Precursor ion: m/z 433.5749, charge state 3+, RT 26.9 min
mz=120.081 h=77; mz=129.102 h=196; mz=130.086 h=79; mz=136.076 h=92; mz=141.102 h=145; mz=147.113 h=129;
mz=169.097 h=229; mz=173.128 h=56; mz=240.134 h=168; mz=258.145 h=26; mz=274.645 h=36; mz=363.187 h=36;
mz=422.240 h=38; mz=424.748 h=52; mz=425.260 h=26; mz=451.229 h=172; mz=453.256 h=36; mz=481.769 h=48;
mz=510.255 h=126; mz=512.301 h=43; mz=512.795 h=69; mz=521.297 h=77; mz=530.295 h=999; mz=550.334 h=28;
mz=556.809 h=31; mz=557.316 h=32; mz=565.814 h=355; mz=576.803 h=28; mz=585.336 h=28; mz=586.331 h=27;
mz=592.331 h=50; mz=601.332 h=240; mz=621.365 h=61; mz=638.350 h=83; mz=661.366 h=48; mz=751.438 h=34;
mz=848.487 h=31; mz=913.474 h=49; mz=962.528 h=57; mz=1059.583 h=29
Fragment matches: 147.11 -> y1 +K, 363.19 -> y3 +SE, 510.26 -> y4 +F, 638.35 -> y5 +K, 751.44 -> y6 +L, 848.49 -> y7 +P, 424.75 -> y7++, 453.26 -> y8++ +G, 962.53 -> y9 +G, 481.77 -> y9++, 1059.58 -> y10 +P, 530.30 -> y10++, 565.81 -> y11++ +A, 601.33 -> y12++ +A, 169.10 -> b2 +PA, 240.13 -> b3 +A, 451.23 -> b6 +PGG, 661.37 -> b8 +PL, 576.80 -> b12++, 129.10 -> y1-H2O, 130.09 -> y1-NH3, 258.15 -> y2-H2O, 556.81 -> y11-H2O++, 592.33 -> y12-H2O++, 141.10 -> a2, 422.24 -> PGGPL internal, 550.33 -> PGGPLK internal, 120.08 -> Imm-F, 557.32 -> y11-H2O++ iso1
Match: PAAPGGPLKFSEK
ID confidence: 99%
Formula: C60H95N15O17 | Monoisotopic mass: 1297.7030 Da | Precursor mass error: -0.1 ppm | Intensity explained: 86% | Backbone bonds with an ion: 11 of 12

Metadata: The sample: run type: standard. The fragments were produced by HCD. No biological sample was used; the peptides were synthesised.